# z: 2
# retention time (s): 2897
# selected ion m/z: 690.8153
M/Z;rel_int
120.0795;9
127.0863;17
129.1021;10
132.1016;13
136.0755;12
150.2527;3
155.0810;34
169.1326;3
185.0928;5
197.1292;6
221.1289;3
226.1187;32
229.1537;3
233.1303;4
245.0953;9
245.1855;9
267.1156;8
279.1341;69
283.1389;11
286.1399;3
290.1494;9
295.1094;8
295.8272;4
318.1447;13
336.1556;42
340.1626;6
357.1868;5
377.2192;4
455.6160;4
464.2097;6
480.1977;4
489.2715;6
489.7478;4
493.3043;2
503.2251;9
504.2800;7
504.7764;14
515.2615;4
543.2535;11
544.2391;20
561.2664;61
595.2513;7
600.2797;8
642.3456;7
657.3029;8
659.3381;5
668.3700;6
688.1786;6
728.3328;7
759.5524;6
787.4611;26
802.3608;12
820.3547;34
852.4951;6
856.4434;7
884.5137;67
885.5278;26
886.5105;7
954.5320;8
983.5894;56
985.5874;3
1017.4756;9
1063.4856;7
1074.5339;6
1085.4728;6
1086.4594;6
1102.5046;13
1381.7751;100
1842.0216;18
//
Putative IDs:
* GPYPQGGYPQGPY [near certain, 99%]
Calculated monoisotopic mass: 1379.6146 Da | Error: +1.0 ppm | Backbone bonds with an ion: 9 of 12 | Protein match: Protein lifeguard 1 (GRINA, Q7Z429) | Protein's organism: Homo sapiens | Neutral mass: 1379.616 Da
What each peak is:
- 127.0863: a2
- 136.0755: immonium Y
- 155.0810: b2
- 279.1341: y2
- 283.1389: int PQG
- 290.1494: a3
- 318.1447: b3
- 336.1556: y3
- 340.1626: int PQGG
- 464.2097: y4
- 503.2251: int PQGGY
- 515.2615: a5
- 543.2535: b5
- 544.2391: y5-NH3
- 561.2664: y5
- 600.2797: b6
- 657.3029: b7
- 802.3608: b8-H2O
- 820.3547: b8
- 1063.4856: y10
- 1085.4728: b11-NH3
- 1102.5046: b11

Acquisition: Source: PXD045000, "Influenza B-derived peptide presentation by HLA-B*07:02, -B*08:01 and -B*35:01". Source species: Homo sapiens. Conditions of this sample: strain: C1R.B*07:02; material: B-lymphoblastoid cells; genotype: transfected with HLA-B*07:02; treatment: uninfected; extract: HLA class I peptides immunopurified with W6/32 antibody; fraction: pool 3. The peptides were not produced by a protease digestion step. Acquisition instrument: Q Exactive.